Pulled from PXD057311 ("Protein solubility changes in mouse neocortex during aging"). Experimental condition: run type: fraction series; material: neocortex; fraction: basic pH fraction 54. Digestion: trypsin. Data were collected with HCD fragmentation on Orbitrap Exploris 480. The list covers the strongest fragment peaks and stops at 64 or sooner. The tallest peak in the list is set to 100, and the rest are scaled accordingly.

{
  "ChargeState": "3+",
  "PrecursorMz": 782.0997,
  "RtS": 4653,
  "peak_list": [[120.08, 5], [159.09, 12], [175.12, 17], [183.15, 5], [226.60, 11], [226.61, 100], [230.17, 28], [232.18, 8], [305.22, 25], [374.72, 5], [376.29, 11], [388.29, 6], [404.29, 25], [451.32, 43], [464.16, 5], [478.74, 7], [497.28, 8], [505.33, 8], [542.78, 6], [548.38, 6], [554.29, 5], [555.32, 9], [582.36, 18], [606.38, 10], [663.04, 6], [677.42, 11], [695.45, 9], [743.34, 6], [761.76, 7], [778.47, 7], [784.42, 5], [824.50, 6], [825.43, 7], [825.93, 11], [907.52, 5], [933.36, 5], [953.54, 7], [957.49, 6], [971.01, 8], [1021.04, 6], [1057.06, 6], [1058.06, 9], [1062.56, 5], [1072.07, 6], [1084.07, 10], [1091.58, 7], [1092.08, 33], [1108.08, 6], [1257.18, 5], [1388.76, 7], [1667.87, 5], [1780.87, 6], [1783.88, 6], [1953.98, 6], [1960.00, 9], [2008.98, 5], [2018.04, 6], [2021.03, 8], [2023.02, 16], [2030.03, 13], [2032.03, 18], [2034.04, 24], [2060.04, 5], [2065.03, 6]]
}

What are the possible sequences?
1) (tmtpro)-VTTATEQAEREEIMK(tmtpro) (almost certain)

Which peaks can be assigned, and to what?
451.32 y1
582.36 y2
695.45 y3
824.50 y4
953.54 y5
555.32 y6^2
1667.87 y11
971.01 y14^2
404.29 b1
505.33 b2
606.38 b3
677.42 b4
778.47 b5
907.52 b6
825.43 b12^2
825.93 y11-NH3^2
376.29 a1
305.22 whole tag

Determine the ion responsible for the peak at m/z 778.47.
m/z: 778.47 | Ion: b5 | Description: the first 5 residues (VTTAT), charge 1+

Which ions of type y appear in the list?
y1, y2, y3, y4, y5, y6, y11 and y14.

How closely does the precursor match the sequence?
By calculation the m/z is 782.0940, which means an error of +7.3 ppm.